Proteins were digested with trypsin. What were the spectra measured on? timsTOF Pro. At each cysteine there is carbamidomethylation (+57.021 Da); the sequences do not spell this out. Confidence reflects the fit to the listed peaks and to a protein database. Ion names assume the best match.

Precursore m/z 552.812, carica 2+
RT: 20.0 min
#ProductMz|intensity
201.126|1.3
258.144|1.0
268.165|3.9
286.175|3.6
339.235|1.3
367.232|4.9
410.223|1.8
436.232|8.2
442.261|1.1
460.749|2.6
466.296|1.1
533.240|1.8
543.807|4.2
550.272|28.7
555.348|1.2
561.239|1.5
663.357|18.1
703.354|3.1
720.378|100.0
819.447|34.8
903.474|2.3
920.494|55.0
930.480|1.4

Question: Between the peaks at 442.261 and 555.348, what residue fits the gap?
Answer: The distance between the peaks is 113.087, which fits the residue mass of leucine or isoleucine (L/I), 113.084.

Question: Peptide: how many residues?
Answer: The peptide has 11 residues.

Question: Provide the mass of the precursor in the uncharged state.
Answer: It comes to 1103.609 Da, via (m/z − 1.00728) × 2.

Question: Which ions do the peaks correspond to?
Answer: 436.232 [y4] | 550.272 [y5 +N] | 663.357 [y6 +I] | 720.378 [y7 +G] | 819.447 [y8 +V] | 410.223 [y8(2+)] | 920.494 [y9 +T] | 460.749 [y9(2+)] | 286.175 [b3 +AIT] | 442.261 [b5 +VG] | 555.348 [b6 +I] | 533.240 [y5-NH3] | 703.354 [y7-NH3] | 903.474 [y9-NH3] | 268.165 [b3-H2O] | 367.232 [b4-H2O] | 543.807 [precursor-H2O(2+)] | 258.144 [int TVG]

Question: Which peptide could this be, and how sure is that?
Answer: AITVGINGFGR, 99%

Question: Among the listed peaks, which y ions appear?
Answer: y4, y5, y6, y7, y8 and y9.

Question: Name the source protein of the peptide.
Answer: Glyceraldehyde-3-phosphate dehydrogenase (DAPK24_000430, A0AAV5QXE4, Pichia kluyveri), residues 2 to 12.

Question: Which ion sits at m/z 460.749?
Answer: The identity of the m/z 460.749 peak is y9(2+): the last 9 residues (TVGINGFGR), charge 2+.